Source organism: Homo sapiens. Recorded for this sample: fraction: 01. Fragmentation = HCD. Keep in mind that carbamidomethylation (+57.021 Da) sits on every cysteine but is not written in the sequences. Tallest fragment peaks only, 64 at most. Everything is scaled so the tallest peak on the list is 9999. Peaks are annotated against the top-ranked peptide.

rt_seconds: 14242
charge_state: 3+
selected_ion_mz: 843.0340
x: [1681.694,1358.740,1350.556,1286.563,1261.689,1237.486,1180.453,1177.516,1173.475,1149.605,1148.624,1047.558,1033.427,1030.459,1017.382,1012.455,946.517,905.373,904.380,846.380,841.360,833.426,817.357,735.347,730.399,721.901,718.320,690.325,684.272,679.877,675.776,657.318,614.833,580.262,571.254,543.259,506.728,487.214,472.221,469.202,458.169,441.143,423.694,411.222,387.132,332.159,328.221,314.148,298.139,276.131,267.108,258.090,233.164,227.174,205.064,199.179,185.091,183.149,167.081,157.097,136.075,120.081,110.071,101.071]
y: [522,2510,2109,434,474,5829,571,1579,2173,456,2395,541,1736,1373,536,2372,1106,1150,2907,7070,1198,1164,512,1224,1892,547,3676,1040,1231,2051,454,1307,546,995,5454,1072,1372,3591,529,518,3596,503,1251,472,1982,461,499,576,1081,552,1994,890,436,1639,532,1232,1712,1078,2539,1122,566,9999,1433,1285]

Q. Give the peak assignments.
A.
ion	m/z
imm. Q	101.071
imm. H	110.071
imm. F	120.081
int PS-CO	157.097
int PS-H2O	167.081
int PS	185.091
int GM[Oxidation]	205.064
b2+	258.090
int HE	267.108
int FQ	276.131
int PEA	298.139
int PSF-H2O	314.148
int PSF	332.159
b3+	387.132
int PEAL	411.222
b4+	458.169
y4-H2O+	469.202
y4+	487.214
a5+	543.259
b5+	571.254
y6+	657.318
y12++	675.776
a6+	690.325
b6+	718.320
y7+	817.357
y15++	841.360
b7+	846.380
y8+	904.380
b9-H2O+	1012.455
b9+	1030.459
y9+	1033.427
y11-CH4SO+	1173.475
b10+	1177.516
y10+	1180.453
y11+	1237.486
y12-CH4SO+	1286.563
y12+	1350.556
y15+	1681.694

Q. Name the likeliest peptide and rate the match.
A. CPEALFQPSFLGM[Oxidation]ESCGIHETT
Reliability: confident

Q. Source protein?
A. Actin, cytoplasmic 2 (ACTG1, P63261), residues 257 to 278; number of other genes with the same peptide: 1.

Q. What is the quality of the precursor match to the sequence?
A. With a calculated m/z of 843.0361, the error comes to -2.5 ppm.

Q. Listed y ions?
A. y4, y6, y7, y8, y9, y10, y11, y12 and y15.

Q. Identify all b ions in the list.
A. b2, b3, b4, b5, b6, b7, b9 and b10.